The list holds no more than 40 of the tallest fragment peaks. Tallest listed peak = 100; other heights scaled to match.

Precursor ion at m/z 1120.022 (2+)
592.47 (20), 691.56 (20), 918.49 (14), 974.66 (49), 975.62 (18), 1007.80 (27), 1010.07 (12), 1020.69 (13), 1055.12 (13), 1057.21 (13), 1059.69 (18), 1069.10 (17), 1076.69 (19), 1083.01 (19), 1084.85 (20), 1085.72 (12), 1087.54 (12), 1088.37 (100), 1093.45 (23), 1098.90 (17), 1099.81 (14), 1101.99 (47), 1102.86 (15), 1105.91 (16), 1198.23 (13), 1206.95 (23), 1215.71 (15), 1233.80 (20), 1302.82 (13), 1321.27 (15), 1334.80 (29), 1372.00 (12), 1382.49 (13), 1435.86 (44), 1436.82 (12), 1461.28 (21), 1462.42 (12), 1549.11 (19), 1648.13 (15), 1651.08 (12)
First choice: [-17.0265]-QFGYIVLTTSSGIM[+15.9949]DHDEAR
Est. probability: 0.90
Chemical formula: C97H147N25O34S; Theoretical neutral mass: 2238.0263 Da; Matched intensity: 24%; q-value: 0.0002; Protein: 40S ribosomal protein S15a (SELMODRAFT_228163, D8RPG1); Position in protein: 98-117; Protein's organism: Selaginella moellendorffii; Residues the ladder does not order: Q1-I5, G12-R20
Labelled peaks: y9 = 1059.69, y11 = 1233.80, y12 = 1334.80, y13 = 1435.86, b5 = 592.47, b6 = 691.56, y11-H2O = 1215.71, b10-NH3 = 1076.69, y13 isotope = 1436.82

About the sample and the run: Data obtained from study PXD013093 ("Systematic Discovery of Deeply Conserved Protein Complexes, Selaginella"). Sample organism: Selaginella moellendorffii. Sample conditions: run type: fraction series; material: green tissue; extract: native protein extract, size exclusion chromatography; fraction: SEC fraction 06. Digestion was done with trypsin. The data come from Orbitrap Fusion Lumos. Fragment masses are of low resolution, good to about 0.5 m/z.